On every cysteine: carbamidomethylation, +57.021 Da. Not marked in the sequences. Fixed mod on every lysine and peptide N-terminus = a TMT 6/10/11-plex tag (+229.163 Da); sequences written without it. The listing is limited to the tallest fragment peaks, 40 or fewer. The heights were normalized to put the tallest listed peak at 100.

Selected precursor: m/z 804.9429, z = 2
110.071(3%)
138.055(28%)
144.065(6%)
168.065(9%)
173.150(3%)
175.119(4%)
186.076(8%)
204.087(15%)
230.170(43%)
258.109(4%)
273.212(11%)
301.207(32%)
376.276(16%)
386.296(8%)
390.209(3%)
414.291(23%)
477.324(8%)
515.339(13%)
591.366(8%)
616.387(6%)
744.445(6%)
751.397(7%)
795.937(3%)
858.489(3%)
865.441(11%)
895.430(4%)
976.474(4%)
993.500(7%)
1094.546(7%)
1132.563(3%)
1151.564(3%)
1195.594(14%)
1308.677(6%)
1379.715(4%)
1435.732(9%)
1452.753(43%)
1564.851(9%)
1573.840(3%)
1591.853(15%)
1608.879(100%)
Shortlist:
  AITTQNCNTK | 0.99
Formula: C61[13C]8H119N17[15N]2O22S
Precursor mass error: +0.3 ppm
Cleavages seen: 9 of 9
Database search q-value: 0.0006
Protein: Mothers against decapentaplegic homolog 2 (SMAD2, Q15796)
Protein positions: 64-73
Taxon: Homo sapiens
Measured neutral mass: 1607.871 Da
Explained peaks: 376.276 y1, 477.324 y2, 591.366 y3, 751.397 y4, 865.441 y5, 993.500 y6, 1094.546 y7, 1195.594 y8, 1308.677 y9, 301.207 b1, 414.291 b2, 515.339 b3, 616.387 b4, 744.445 b5, 858.489 b6, 1132.563 b8, 976.474 y6-NH3, 273.212 a1, 386.296 a2, 795.937 parent-H2O 2+, 1608.879 parent, 230.170 cleaved tag

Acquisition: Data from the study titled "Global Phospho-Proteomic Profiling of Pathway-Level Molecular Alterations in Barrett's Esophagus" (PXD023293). Sample species: Homo sapiens. Conditions of this sample: material: esophageal biopsy; multiplexed: Barrett's esophagus, paired adjacent normal and non-Barrett's control biopsies. For digestion, trypsin was used. The spectra were recorded on Q Exactive HF-X. The peak lists were processed by MaxQuant, which moves fragments of known charge to their 1+ m/z.